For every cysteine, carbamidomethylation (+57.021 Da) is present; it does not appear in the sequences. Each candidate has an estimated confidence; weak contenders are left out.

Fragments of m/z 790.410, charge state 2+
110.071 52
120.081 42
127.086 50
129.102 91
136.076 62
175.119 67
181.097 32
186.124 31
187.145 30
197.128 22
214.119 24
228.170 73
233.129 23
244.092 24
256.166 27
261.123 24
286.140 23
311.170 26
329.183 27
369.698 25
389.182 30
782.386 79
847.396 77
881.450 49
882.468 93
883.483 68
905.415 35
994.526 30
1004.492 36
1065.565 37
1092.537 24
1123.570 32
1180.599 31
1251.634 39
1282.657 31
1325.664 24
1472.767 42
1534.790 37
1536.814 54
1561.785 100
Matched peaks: 175.12 [y1 +R], 782.39 [y6], 881.45 [y7 +V], 994.53 [y8 +I], 1065.57 [y9 +A], 1180.60 [y10 +D], 1251.63 [y11 +A], 329.18 [b3 +QTV], 311.17 [b3-H2O], 286.14 [internal VAD], 136.08 [imm. Y]
Proposed sequence: QTVADAIVQYQSTR
Probability: 99%
Mods: none; Chemical formula: C67H110N20O24; Monoisotopic mass: 1578.8002 Da; Share of listed intensity explained: 27%; Bond coverage: 7 of 13; Precursor neutral mass: 1578.805 Da

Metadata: The sample comes from Pseudomonas aeruginosa BWHPSA046. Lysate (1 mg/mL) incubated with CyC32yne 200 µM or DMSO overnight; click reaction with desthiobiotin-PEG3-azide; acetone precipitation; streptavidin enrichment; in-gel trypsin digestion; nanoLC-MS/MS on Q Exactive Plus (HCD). Sample conditions: strain: PAO1; material: total cell lysate; extract: streptavidin enrichment of desthiobiotin-clicked proteins. Proteolytic enzyme: trypsin. Spectrometer: Q Exactive Plus. The software merged each recognised isotope cluster into one peak at charge 1.